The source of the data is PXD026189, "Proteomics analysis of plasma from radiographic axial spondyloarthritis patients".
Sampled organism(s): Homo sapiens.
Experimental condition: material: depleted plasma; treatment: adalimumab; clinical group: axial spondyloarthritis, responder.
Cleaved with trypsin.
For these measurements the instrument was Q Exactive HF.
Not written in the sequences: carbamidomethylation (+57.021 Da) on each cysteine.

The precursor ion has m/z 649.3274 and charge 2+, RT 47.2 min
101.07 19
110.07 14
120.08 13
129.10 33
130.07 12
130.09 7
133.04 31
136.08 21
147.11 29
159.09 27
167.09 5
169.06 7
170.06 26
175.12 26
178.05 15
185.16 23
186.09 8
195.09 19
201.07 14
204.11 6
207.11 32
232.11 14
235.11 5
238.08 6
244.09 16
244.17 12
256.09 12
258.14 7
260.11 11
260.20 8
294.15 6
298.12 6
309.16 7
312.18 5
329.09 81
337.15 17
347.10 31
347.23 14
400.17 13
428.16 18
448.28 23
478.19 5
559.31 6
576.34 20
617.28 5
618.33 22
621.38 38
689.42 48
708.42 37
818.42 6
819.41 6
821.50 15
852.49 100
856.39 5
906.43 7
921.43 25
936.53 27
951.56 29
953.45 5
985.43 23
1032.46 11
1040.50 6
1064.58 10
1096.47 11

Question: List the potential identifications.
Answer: EGCVYLQTSLK
Probability correct: 99%

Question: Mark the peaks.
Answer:
147.11  y1
260.20  y2
347.23  y3
448.28  y4
576.34  y5
689.42  y6
852.49  y7
951.56  y8
347.10  b3
129.10  y1-18
130.09  y1-17
559.31  y5-17
169.06  b2-18
329.09  b3-18
428.16  b4-18
101.07  Imm-Q
133.04  Imm-C(cam)
136.08  Imm-Y

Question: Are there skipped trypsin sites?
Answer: Zero.

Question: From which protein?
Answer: Alpha-2-macroglobulin (A2M, P01023), residues 1319 to 1329 (shared; other genes: 1).